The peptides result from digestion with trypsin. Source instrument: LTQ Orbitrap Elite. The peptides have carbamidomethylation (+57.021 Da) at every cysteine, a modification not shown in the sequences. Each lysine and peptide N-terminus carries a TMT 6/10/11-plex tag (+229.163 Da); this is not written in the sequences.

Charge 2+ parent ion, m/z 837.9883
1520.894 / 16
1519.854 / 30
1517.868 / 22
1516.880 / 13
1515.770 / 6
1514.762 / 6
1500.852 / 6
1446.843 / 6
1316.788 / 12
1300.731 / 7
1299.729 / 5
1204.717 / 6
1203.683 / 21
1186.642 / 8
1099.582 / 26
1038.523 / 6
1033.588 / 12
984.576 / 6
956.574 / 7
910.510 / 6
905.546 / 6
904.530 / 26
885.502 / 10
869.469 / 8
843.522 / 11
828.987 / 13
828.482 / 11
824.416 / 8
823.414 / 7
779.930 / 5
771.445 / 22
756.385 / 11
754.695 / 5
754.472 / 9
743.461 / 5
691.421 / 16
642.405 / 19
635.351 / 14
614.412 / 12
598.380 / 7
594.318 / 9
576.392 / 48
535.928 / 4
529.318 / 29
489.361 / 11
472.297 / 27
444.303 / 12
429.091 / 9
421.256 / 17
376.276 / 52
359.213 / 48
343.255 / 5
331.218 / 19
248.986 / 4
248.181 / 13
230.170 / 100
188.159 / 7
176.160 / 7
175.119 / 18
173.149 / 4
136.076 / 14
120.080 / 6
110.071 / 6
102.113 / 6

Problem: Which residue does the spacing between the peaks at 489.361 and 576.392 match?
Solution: The two peaks differ by 87.031; this matches serine (S), residue mass 87.032.

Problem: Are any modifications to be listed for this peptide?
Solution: No, there is none to report.

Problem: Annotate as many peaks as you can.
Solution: whole tag 230.17; a1 331.22; b1 359.21; y1 376.28; a2 444.30; b2 472.30; y2 489.36; b3 529.32; y3 576.39; a4 614.41; b4 642.41; y4 691.42; b5 771.45; b6 828.48; prec-H2O 2+ 828.99; b7 885.50; y7 904.53; b8 984.58; y8 1033.59; b9 1099.58; y10-NH3 1186.64; y10 1203.68; y11-NH3 1299.73; y11-NH3 isotope 1300.73; y11 1316.79

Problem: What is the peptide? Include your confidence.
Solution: ELGLEGGVDSLK (0.99)

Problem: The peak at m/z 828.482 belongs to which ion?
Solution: For m/z 828.482, the assignment is b6: the first 6 residues (ELGLEG), charge 1+.